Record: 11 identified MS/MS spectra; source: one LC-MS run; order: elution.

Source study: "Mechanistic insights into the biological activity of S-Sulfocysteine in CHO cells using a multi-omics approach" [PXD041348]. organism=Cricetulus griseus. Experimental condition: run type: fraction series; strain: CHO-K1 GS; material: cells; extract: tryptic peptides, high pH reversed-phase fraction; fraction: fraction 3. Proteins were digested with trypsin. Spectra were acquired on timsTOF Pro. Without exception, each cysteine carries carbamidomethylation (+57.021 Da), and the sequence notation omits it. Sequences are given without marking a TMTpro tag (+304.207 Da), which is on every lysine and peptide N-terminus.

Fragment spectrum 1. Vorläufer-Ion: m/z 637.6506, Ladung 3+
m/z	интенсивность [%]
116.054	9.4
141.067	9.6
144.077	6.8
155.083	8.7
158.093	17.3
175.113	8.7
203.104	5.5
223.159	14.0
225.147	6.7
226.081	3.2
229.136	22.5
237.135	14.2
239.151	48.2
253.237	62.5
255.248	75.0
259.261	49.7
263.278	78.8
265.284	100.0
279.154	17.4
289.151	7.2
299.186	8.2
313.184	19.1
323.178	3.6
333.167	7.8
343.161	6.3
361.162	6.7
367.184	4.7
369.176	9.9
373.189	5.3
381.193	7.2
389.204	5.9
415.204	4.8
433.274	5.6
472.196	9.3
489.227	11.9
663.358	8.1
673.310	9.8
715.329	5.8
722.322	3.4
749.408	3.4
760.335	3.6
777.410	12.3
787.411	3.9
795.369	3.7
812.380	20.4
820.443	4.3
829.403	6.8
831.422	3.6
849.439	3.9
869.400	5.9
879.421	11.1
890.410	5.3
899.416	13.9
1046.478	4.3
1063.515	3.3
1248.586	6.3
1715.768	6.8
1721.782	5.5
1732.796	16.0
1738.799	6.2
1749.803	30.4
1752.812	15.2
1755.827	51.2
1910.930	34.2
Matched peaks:
y7-NH3: 812.380
y1-NH3: 158.093
y8-NH3: 899.416
b4: 777.410
y4: 489.227
y4-NH3: 472.196
b3: 663.358
y7: 829.403
y11: 1248.586
y6-NH3: 715.329
b1: 433.274
y7++: 415.204
y9-NH3: 1046.478
b5-NH3: 831.422
a4: 749.408
y9: 1063.515
Best hit: QTENAFSPSRPGCR - 0.90
Molecular formula: C73[13C]7H128N24[15N]2O26S
Mass error: -4.7 ppm
Matched intensity: 14%
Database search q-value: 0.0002

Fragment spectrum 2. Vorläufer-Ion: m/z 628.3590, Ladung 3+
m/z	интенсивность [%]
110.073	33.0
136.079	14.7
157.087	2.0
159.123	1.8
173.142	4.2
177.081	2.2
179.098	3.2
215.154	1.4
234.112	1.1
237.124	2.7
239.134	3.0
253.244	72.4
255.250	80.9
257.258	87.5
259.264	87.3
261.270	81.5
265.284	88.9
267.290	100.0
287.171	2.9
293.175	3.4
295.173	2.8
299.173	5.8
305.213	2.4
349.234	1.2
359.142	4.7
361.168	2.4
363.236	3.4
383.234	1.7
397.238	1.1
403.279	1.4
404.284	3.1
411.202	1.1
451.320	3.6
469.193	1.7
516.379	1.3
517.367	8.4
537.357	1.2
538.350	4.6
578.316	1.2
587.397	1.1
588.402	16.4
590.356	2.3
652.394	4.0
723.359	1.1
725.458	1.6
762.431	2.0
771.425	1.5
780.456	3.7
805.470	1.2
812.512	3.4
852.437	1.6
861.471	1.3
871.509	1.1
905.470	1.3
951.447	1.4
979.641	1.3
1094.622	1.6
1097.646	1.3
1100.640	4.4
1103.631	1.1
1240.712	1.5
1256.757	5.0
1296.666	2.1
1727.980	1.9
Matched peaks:
Imm-H: 110.073
b3: 588.402
b2: 517.367
y2: 538.350
y3: 652.394
y4: 780.456
y1: 451.320
b4++: 363.236
b1: 404.284
tag ion: 305.213
y4-H2O: 762.431
b4: 725.458
b7: 1103.631
Best hit: VIAHSQYQNSK - 0.90
Molecular formula: C71[13C]14H137N19[15N]4O24
Mass error: -0.3 ppm
Matched intensity: 11%
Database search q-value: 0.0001
From protein: 5-formyltetrahydrofolate cyclo-ligase (Mthfs, G3GTB3)

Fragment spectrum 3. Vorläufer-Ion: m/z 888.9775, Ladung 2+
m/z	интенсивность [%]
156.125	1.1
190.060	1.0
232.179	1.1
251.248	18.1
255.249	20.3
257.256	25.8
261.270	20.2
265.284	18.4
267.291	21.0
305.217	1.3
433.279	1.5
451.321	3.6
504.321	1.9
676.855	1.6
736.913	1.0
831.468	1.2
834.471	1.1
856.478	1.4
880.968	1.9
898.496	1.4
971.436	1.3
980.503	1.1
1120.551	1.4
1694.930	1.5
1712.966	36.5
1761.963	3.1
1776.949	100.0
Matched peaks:
precursor: 1776.949
y1: 451.321
b1: 433.279
y5: 898.496
tag ion: 305.217
b6: 980.503
Best hit: QAVM[+15.9949]ETMSQK - 0.90
Molecular formula: C62[13C]14H131N15[15N]4O24S2
Mass error: -0.1 ppm
Matched intensity: 38%
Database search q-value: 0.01
From protein: Prefoldin subunit 5 (Pfdn5, G3HV50)

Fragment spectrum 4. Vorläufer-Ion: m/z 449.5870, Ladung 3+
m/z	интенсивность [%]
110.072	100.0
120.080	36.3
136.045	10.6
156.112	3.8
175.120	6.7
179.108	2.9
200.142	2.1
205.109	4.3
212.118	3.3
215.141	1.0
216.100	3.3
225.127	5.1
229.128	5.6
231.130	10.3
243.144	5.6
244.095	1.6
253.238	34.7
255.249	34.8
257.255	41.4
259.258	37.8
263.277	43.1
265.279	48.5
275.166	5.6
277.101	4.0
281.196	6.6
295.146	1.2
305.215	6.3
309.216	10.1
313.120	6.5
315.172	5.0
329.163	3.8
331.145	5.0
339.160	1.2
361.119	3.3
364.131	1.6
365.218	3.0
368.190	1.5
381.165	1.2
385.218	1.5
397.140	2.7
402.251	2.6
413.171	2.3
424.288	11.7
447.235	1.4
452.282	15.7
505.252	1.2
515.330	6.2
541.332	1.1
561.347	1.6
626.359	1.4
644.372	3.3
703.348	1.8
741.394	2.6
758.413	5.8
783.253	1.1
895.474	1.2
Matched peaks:
Imm-H: 110.072
Imm-F: 120.080
b1: 452.282
a1: 424.288
y1: 175.120
tag ion: 305.215
y4: 515.330
y6: 758.413
y5: 644.372
y6-NH3: 741.394
a2: 561.347
y3-NH3: 385.218
y5-H2O: 626.359
y7: 895.474
Best hit: FHNELNLR - 0.99
Molecular formula: C54[13C]7H96N16[15N]2O16
Mass error: -2.6 ppm
Matched intensity: 35%
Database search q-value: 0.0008
From protein: Importin-8 isoform X7 (Ipo8, A0A9J7GLU1)

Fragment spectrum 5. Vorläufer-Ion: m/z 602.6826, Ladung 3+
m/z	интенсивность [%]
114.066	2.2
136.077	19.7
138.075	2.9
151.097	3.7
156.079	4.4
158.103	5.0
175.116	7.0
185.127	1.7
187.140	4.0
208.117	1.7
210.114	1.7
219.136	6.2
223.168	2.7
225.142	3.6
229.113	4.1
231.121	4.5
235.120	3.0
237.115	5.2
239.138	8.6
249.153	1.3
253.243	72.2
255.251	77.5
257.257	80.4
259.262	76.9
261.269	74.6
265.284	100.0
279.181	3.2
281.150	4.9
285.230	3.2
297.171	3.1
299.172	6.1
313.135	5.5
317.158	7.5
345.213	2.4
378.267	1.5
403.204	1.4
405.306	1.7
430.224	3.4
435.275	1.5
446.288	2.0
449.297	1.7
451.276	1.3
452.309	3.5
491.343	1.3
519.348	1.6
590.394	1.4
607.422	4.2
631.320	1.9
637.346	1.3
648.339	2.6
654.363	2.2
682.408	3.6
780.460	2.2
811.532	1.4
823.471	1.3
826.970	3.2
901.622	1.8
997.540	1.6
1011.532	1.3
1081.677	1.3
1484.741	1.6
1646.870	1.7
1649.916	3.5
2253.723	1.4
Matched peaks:
Imm-Y: 136.077
y1: 175.116
y2: 607.422
b3: 682.408
b2: 519.348
b6: 997.540
a1: 378.267
y2-NH3: 590.394
y6: 1011.532
a2: 491.343
Best hit: TLYISDSDKR - 0.90
Molecular formula: C67[13C]14H134N16[15N]4O25
Mass error: +4.4 ppm
Matched intensity: 6%
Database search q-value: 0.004
From protein: Recombining binding protein suppressor of hairless (Rbpj, A0A8C2M9S4)

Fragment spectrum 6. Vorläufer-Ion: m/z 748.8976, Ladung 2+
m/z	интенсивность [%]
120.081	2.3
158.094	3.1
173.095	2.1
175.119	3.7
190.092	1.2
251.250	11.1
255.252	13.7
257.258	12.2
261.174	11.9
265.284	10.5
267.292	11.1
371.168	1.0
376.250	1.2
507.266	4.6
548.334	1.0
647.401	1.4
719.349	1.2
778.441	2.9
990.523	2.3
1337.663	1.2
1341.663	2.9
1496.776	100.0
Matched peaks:
precursor: 1496.776
y4: 507.266
y1: 175.119
y1-NH3: 158.094
b5: 778.441
Imm-F: 120.081
b7: 990.523
b4: 647.401
y6: 719.349
b1: 376.250
b3: 548.334
Best hit: ATAVMPDGQFR - 0.90
Molecular formula: C59[13C]7H106N16[15N]2O19S
Mass error: +1.9 ppm
Matched intensity: 61%
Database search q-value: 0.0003

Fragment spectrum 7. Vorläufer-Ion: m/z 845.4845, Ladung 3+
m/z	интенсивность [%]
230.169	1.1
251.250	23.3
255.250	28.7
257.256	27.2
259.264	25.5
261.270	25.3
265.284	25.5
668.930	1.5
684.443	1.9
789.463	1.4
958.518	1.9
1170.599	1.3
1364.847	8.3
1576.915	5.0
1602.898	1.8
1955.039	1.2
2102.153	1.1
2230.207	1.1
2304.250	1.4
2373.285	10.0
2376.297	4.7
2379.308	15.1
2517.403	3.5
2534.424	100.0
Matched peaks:
precursor: 2534.424
b7: 1364.847
b9: 1576.915
y5: 958.518
y8: 1602.898
y7: 1170.599
y13: 2102.153
Best hit: QGLESLKPDYSEQK - 0.90
Molecular formula: C94[13C]21H187N21[15N]6O35
Mass error: +4.2 ppm
Matched intensity: 38%
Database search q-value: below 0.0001

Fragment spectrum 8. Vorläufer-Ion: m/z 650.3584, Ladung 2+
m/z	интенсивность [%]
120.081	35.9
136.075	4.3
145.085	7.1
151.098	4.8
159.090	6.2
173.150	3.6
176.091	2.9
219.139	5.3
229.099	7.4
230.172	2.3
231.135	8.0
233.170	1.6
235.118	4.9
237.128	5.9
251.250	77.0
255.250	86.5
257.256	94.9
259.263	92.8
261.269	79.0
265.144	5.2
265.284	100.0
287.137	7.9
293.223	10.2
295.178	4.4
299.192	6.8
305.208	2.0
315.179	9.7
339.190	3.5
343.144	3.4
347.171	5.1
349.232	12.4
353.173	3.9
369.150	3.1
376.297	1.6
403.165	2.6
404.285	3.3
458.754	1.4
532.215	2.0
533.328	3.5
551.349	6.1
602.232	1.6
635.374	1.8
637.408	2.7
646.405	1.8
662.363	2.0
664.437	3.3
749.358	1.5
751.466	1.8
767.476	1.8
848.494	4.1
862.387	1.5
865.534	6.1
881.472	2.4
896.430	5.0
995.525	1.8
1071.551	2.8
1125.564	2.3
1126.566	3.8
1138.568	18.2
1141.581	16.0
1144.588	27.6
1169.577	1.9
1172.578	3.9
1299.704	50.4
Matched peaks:
precursor: 1299.704
Imm-F: 120.081
y2-NH3: 287.137
b2: 551.349
y7: 896.430
b5-NH3: 848.494
b3: 664.437
b1: 404.285
y4-NH3: 532.215
b4: 751.466
y6: 749.358
Best hit: VFLSNMER - 0.90
Molecular formula: C51[13C]7H95N13[15N]2O16S
Mass error: +3.5 ppm
Matched intensity: 14%
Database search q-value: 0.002

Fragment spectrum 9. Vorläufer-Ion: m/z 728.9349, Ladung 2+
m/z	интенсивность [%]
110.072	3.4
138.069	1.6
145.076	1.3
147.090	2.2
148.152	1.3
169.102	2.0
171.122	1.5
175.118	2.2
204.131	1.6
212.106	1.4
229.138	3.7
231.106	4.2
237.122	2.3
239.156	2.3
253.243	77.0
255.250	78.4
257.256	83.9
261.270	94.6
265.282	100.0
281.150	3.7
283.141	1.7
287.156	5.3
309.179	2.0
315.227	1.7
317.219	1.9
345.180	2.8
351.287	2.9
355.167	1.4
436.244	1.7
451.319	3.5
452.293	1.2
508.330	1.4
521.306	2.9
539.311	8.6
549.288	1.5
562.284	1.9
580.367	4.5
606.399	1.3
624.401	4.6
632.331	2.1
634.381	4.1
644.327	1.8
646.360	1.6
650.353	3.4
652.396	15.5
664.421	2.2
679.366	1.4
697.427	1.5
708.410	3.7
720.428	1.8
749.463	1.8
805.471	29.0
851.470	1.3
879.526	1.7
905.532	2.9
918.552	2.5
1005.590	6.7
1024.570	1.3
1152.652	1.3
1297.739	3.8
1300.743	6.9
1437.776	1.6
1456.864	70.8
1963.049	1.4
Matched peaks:
precursor: 1456.864
y4: 805.471
b3: 652.396
b2: 539.311
y6: 1005.590
a3: 624.401
y2: 580.367
b3-H2O: 634.381
y3: 708.410
y1: 451.319
b2-H2O: 521.306
y5: 918.552
precursor-NH3++: 720.428
b4: 749.463
Best hit: FSLPQEK - 0.90
Molecular formula: C55[13C]14H111N11[15N]4O18
Mass error: -2.1 ppm
Matched intensity: 23%
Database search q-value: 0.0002

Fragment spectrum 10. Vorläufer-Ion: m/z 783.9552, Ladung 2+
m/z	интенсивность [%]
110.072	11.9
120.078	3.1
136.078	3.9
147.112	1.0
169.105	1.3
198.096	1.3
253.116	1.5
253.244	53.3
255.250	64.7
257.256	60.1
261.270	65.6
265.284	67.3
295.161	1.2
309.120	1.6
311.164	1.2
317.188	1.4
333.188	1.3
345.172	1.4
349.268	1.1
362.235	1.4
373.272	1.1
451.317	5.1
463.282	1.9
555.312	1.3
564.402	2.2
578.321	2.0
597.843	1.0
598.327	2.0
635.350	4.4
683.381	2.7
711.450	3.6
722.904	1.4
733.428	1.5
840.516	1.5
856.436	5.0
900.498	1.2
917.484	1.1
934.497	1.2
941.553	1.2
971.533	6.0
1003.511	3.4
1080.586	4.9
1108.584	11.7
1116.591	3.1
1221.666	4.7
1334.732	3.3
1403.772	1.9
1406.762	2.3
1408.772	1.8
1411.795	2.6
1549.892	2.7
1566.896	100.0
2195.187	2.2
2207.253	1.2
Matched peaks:
precursor: 1566.896
y1: 451.317
b5: 856.436
Imm-Y: 136.078
b6: 1003.511
Imm-F: 120.078
b7: 1116.591
y2: 564.402
b2: 463.282
y4: 840.516
b1: 362.235
y5: 941.553
Best hit: GTYTEFLK - 0.90
Molecular formula: C61[13C]14H117N11[15N]4O20
Mass error: +0.5 ppm
Matched intensity: 24%
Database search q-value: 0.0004

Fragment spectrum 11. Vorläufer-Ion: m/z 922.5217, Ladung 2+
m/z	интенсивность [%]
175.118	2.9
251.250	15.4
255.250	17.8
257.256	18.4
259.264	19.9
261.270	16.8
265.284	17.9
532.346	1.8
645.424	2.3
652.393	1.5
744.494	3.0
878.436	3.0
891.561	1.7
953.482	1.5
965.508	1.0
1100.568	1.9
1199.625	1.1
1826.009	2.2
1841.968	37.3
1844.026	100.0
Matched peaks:
b4: 744.494
b3: 645.424
y8: 1100.568
b2: 532.346
b5: 891.561
y7: 953.482
y4: 652.393
y9: 1199.625
Best hit: NILVFGEDGSGK - 0.90
Molecular formula: C70[13C]14H136N16[15N]4O25
Mass error: -2.6 ppm
Matched intensity: 6%
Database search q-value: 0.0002